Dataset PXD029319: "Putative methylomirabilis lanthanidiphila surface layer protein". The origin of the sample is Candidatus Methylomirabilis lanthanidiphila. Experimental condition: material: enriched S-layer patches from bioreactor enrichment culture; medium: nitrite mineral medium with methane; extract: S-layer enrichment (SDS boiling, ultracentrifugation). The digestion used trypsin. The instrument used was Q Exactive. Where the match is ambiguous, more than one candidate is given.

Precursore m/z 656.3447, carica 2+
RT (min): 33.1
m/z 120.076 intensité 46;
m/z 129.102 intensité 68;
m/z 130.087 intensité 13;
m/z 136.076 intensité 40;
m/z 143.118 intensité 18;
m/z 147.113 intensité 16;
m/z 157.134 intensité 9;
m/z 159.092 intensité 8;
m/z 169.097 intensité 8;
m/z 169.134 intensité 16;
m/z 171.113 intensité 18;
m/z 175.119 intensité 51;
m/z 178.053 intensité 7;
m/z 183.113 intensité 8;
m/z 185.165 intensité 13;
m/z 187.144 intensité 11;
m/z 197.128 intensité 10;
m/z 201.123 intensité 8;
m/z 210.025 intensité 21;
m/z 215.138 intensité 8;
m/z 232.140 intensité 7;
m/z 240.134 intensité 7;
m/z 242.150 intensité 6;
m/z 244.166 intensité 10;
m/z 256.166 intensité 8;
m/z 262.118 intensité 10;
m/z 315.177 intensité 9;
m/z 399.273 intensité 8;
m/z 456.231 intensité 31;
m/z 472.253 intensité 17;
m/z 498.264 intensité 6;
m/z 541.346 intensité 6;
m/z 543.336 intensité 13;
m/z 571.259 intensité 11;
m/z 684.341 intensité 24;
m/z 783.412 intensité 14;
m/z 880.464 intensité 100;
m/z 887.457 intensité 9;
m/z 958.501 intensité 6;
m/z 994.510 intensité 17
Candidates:
- IGFNPVLDHSGR (prob. 0.99)
Modifications: none
Chemical formula: C58H90N18O17
Monoisotopic mass: 1310.6731 Da
Cleavages seen: 9 of 11
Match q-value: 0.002
Protein: Uncharacterized protein (MELA_02082, A0A564ZLG0)
Position in protein: 433-444
Protein's organism: Candidatus Methylomirabilis
Observed mass: 1310.675 Da
Cleavage: one end was not made by the enzyme
Assigned peaks: 143.118 -> a2, 169.134 -> int PV-CO, 171.113 -> b2, 175.119 -> y1, 197.128 -> int PV, 232.140 -> y2, 262.118 -> int FN, 456.231 -> y4, 571.259 -> y5, 684.341 -> y6, 783.412 -> y7, 880.464 -> y8, 994.510 -> y9